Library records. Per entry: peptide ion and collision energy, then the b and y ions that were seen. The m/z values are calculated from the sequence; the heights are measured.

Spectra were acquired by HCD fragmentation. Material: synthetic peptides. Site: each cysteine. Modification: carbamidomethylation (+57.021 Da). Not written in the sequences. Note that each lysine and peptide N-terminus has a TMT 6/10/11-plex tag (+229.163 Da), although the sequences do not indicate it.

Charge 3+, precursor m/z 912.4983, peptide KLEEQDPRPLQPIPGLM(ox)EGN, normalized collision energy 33
133.061 11 (y_1)
190.082 5 (y_2)
294.218 1 (b_1^2+)
319.125 4 (y_3)
415.281 4 (b_3^2+)
466.160 9 (y_4)
479.802 4 (b_4^2+)
543.832 3 (b_5^2+)
579.244 1 (y_5)
587.428 6 (b_1)
601.345 100 (b_6^2+)
700.512 2 (b_2)
727.922 6 (b_8^2+)
733.319 45 (y_7)
829.555 3 (b_3)
832.990 3 (b_10^2+)
897.020 12 (b_11^2+)
943.455 2 (y_9)
945.546 8 (b_12^2+)
958.597 3 (b_4)
1002.088 56 (b_13^2+)
1079.125 8 (b_15^2+)
1086.656 2 (b_5)
1135.667 9 (b_16^2+)
1201.683 82 (b_6)
1209.185 3 (b_17^2+)
1534.805 2 (y_14)

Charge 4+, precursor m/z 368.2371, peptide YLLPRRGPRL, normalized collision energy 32
284.516 4 (y_7^3+)
288.203 1 (y_2)
299.693 3 (y_5^2+)
322.210 4 (y_8^3+)
343.557 7 (b_6^3+)
359.905 5 (y_9^3+)
385.256 4 (y_3)
393.234 99 (b_1)
426.270 14 (y_7^2+)
442.277 9 (y_4)
446.949 3 (b_9^3+)
482.812 12 (y_8^2+)
506.318 100 (b_2)
539.354 9 (y_9^2+)
591.869 4 (b_8^2+)
619.402 5 (b_3)

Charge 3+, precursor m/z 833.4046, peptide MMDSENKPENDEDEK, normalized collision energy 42
361.211 80 (b_1)
376.276 60 (y_1)
492.251 27 (b_2)
505.318 87 (y_2)
607.278 100 (b_3)
620.345 18 (y_3)
647.830 16 (b_7^2+)
694.310 16 (b_4)
749.388 24 (y_4)
760.878 5 (b_9^2+)
823.353 21 (b_5)
864.415 9 (y_5)
875.413 4 (b_11^2+)
937.396 23 (b_6)
946.468 3 (y_12^2+)
978.458 12 (y_6)
997.448 3 (b_13^2+)
1107.500 5 (y_7)
1204.553 30 (y_8)

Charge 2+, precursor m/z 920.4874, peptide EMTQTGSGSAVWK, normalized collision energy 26
359.213 54 (b_1)
376.276 96 (y_1)
490.253 48 (b_2)
562.355 100 (y_2)
591.301 40 (b_3)
661.423 31 (y_3)
719.360 53 (b_4)
732.461 18 (y_4)
819.493 12 (y_5)
820.407 46 (b_5)
876.514 33 (y_6)
963.546 22 (y_7)
964.461 24 (b_7)
1020.568 53 (y_8)
1108.514 18 (b_9)
1121.615 50 (y_9)
1179.551 32 (b_10)
1249.674 23 (y_10)
1278.620 72 (b_11)
1350.721 33 (y_11)
1464.699 31 (b_12)
1481.762 33 (y_12)

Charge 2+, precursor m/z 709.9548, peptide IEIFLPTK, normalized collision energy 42
343.254 37 (b_1)
376.276 36 (y_1)
472.297 89 (b_2)
477.323 9 (y_2)
574.376 100 (y_3)
585.381 47 (b_3)
687.460 19 (y_4)
732.449 51 (b_4)
834.529 9 (y_5)
845.533 21 (b_5)
947.613 4 (y_6)
1076.655 4 (y_7)

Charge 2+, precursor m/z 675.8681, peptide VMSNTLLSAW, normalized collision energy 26
205.097 50 (y_1)
276.134 29 (y_2)
363.166 9 (y_3)
460.279 4 (b_2)
476.250 3 (y_4)
661.354 11 (b_4)
762.402 92 (b_5)
875.486 100 (b_6)
988.570 68 (b_7)
1075.602 45 (b_8)
1146.639 23 (b_9)

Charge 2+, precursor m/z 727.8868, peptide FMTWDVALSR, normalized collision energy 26
175.119 23 (y_1)
377.239 21 (b_1)
446.272 7 (y_4)
508.279 14 (b_2)
545.341 100 (y_5)
609.327 9 (b_3)
660.367 6 (y_6)
795.406 5 (b_4)
846.447 6 (y_7)
910.433 89 (b_5)
947.495 12 (y_8)
1009.501 9 (b_6)
1078.535 21 (y_9)
1080.539 18 (b_7)
1193.623 10 (b_8)
1280.655 10 (b_9)

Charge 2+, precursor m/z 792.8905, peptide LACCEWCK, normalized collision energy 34
343.254 100 (b_1)
376.276 53 (y_1)
414.291 51 (b_2)
536.306 58 (y_2)
574.322 26 (b_3)
722.386 45 (y_3)
734.353 18 (b_4)
851.428 14 (y_4)
863.395 61 (b_5)
1011.459 21 (y_5)
1049.475 19 (b_6)
1171.490 20 (y_6)
1209.505 7 (b_7)
1242.527 25 (y_7)

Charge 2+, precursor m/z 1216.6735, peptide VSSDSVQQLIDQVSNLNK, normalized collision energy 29
329.239 40 (b_1)
376.276 50 (y_1)
416.271 10 (b_2)
490.319 50 (y_2)
503.303 10 (b_3)
603.403 20 (y_3)
618.330 100 (b_4)
705.362 30 (b_5)
717.446 30 (y_4)
804.478 100 (y_5)
903.546 30 (y_6)
932.489 50 (b_7)
1031.605 90 (y_7)
1060.547 50 (b_8)
1146.632 80 (y_8)
1173.631 60 (b_9)
1259.716 50 (y_9)
1286.715 50 (b_10)
1372.800 30 (y_10)
1401.742 80 (b_11)
1500.858 20 (y_11)
1529.801 20 (b_12)
1628.917 50 (y_12)
1815.017 30 (y_14)

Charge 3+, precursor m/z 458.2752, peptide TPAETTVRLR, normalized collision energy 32
175.119 31 (y_1)
272.190 6 (y_4^2+)
288.203 9 (y_2)
322.714 5 (y_5^2+)
331.218 36 (b_1)
373.238 62 (y_6^2+)
428.271 6 (b_2)
437.759 3 (y_7^2+)
499.308 52 (b_3)
521.804 100 (y_9^2+)
543.311 23 (b_8^2+)
599.853 13 (b_9^2+)
628.350 67 (b_4)
644.420 6 (y_5)
729.398 11 (b_5)
745.468 7 (y_6)
830.446 6 (b_6)
874.510 3 (y_7)
929.514 4 (b_7)
945.548 4 (y_8)
1042.600 5 (y_9)

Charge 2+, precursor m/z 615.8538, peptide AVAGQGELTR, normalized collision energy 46
175.119 100 (y_1)
276.167 15 (y_2)
301.207 96 (b_1)
389.251 32 (y_3)
400.276 61 (b_2)
471.313 52 (b_3)
518.293 4 (y_4)
528.334 42 (b_4)
575.315 12 (y_5)
656.393 28 (b_5)
703.373 4 (y_6)
713.414 44 (b_6)
760.395 13 (y_7)
831.432 22 (y_8)
842.457 37 (b_7)
930.500 18 (y_9)
955.541 3 (b_8)

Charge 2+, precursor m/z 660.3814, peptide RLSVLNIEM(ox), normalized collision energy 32
166.053 18 (y_1)
295.096 8 (y_2)
343.232 1 (b_4^2+)
386.271 3 (b_1)
399.774 6 (b_5^2+)
408.180 2 (y_3)
456.795 55 (b_6^2+)
513.337 32 (b_7^2+)
522.223 1 (y_4)
577.858 100 (b_8^2+)
586.387 5 (b_3)
685.456 6 (b_4)
798.540 10 (b_5)
912.583 38 (b_6)
1025.667 13 (b_7)
1154.709 17 (b_8)